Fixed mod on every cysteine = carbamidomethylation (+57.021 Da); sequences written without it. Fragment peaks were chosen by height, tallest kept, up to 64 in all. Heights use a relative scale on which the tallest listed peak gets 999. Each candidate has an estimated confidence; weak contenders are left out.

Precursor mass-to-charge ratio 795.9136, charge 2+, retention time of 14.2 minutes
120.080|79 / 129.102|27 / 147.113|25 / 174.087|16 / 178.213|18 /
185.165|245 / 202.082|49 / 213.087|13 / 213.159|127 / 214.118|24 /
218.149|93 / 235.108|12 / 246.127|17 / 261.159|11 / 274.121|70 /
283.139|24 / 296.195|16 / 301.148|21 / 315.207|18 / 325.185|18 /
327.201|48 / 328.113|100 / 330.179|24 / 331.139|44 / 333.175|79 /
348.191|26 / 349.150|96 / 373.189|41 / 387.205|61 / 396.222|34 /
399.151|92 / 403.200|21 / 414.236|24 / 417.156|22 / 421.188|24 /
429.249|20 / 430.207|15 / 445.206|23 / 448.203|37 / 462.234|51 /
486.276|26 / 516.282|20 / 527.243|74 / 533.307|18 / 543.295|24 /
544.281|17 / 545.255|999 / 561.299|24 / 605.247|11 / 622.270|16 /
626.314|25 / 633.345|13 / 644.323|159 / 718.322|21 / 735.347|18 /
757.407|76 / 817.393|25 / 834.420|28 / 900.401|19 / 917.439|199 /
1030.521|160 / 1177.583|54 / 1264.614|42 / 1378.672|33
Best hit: IVNSFLCLVPDDAK
How sure: 99%
Close rivals: none found
Mods: only the fixed ones | Formula: C71H115N17O22S | Theoretical neutral mass: 1589.8123 Da | Intensity explained: 93% | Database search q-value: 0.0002
Assignments: 120.08 (imm F) | 129.10 (y1-18) | 147.11 (y1) | 174.09 (int NS-28) | 185.17 (a2) | 202.08 (int NS) | 213.09 (int PD) | 213.16 (b2) | 214.12 (int VN) | 218.15 (y2) | 235.11 (int SF) | 246.13 (int LC-28) | 261.16 (int FL) | 274.12 (int LC) | 283.14 (int VNS-18) | 301.15 (int VNS) | 327.20 (b3) | 328.11 (int PDD) | 330.18 (int SFL-18) | 331.14 (int NSF-18) | 333.18 (y3) | 348.19 (int SFL) | 349.15 (int NSF) | 373.19 (int CLV) | 387.21 (int LCL) | 396.22 (b4-18) | 399.15 (int PDDA) | 414.24 (b4) | 421.19 (int FLC) | 448.20 (y4) | 462.23 (int NSFL) | 486.28 (int LCLV) | 527.24 (y5-18) | 533.31 (a5) | 543.30 (b5-18) | 544.28 (b5-17) | 545.26 (y5) | 561.30 (b5) | 626.31 (y6-18) | 644.32 (y6) | 757.41 (y7) | 817.39 (b7-17) | 834.42 (b7) | 900.40 (y8-17) | 917.44 (y8) | 1030.52 (y9) | 1177.58 (y10) | 1264.61 (y11) | 1378.67 (y12)

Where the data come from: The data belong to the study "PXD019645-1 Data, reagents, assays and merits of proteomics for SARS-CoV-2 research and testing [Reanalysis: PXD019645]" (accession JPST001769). Digest: trypsin. Data acquired on Orbitrap Fusion Lumos.